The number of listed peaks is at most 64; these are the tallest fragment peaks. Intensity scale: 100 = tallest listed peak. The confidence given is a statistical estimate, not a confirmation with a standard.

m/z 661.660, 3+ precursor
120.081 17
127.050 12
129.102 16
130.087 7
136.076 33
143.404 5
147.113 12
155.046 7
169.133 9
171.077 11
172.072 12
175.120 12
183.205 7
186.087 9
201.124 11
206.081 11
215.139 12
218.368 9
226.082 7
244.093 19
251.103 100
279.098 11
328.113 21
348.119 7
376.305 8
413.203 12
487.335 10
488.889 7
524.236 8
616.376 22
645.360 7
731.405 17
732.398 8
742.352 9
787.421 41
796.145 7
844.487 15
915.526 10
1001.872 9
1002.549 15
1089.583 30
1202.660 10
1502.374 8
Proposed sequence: DYSTANELSSALDEKIAR
Confidence: 99%
Elemental formula: C83H135N23O33
Calculated mass: 1981.9593 Da
Share of listed intensity explained: 54%
Bond coverage: 10 of 17
Precursor neutral mass: 1981.958 Da
Peptide ends: one end was not made by the enzyme
Peak assignments: 136.08 is immonium Y, 175.12 is y1, 186.09 is int(AN), 201.12 is int(LS), 226.08 is int(NE-H2O), 244.09 is int(NE), 251.10 is a2, 279.10 is b2, 348.12 is b3-H2O, 487.34 is y4, 616.38 is y5, 731.41 is y6, 844.49 is y7, 915.53 is y8, 1002.55 is y9, 1089.58 is y10, 1202.66 is y11

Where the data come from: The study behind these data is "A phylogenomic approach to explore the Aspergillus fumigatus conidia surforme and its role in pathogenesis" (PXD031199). Sample details: material: conidial surface peptides (trypsin shaving); medium: potato dextrose agar. Peptides were generated by digestion with trypsin. The instrument used was Q Exactive HF.